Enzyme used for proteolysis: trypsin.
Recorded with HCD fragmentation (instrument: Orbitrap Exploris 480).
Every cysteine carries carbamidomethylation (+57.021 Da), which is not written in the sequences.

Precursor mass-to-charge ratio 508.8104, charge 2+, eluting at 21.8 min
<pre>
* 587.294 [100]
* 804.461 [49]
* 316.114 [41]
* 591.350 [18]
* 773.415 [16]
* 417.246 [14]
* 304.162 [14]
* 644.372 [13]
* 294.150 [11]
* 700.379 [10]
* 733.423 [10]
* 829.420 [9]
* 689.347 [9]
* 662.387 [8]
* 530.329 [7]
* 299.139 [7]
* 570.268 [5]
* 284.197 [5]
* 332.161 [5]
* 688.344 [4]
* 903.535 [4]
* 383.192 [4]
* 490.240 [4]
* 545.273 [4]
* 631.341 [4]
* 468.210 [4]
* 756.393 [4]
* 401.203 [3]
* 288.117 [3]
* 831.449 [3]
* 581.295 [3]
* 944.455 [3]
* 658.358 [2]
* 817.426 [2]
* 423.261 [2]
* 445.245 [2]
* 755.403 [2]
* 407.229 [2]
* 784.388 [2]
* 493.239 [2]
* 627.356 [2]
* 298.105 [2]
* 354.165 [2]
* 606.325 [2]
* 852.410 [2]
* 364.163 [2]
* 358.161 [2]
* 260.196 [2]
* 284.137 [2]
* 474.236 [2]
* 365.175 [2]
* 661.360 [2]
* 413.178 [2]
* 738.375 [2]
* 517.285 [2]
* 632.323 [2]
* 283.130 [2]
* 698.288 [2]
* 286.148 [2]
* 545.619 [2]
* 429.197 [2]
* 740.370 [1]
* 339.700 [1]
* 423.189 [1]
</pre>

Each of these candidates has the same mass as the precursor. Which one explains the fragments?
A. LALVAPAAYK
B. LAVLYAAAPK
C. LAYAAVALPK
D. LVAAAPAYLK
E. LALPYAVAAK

LVAAAPAYLK, labeled D.

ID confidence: 0.99
Interpreted peaks: {"260.196": "y2", "284.197": "b3", "332.161": "internal-PAY", "423.261": "y3", "445.245": "internal-PAYL", "591.350": "y5", "662.387": "y6", "733.423": "y7", "804.461": "y8", "903.535": "y9"}
Likely interfering peptide: ADEIPWER/2 at m/z 508.25, with y2 304.162, b3 316.114, b4 429.197, y3 490.240, y4 587.294, y5 700.379, y6 829.420